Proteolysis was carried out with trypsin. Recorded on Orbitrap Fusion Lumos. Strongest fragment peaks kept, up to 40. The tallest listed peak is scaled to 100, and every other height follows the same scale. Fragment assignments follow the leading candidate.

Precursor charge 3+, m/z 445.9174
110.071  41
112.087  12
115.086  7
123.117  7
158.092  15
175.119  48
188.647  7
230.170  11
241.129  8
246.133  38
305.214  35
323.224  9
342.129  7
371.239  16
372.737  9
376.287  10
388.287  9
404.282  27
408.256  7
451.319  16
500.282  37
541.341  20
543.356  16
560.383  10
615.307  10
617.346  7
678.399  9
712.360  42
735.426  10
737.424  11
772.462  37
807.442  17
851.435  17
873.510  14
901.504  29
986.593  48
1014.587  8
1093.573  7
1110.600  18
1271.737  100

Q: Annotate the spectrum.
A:
175.119: y1
404.282: b1
560.383: b2
772.462: b4
901.504: b5
1014.587: b6
158.092: y1-NH3
371.239: y3-CH4SO
500.282: y4-CH4SO
615.307: y5-CH4SO
712.360: y6-CH4SO
543.356: b2-NH3
376.287: a1
873.510: a5
986.593: a6
342.129: internal PDE
112.087: imm. R-NH3
305.214: intact tag

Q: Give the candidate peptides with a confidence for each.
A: [TMTpro]-VRPDEIM[Oxidation]R
How sure: very strong, 99%

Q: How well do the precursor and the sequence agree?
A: That is an error of +0.2 ppm, since the calculated m/z is 445.9173.

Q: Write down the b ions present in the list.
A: b1, b2, b4, b5 and b6.

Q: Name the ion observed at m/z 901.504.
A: m/z 901.504 represents b5, namely the first 5 residues (VRPDE), charge 1+.

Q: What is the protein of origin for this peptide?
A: Nucleolar transcription factor 1 (Ubtf, A2AWT7), residues 217 to 224.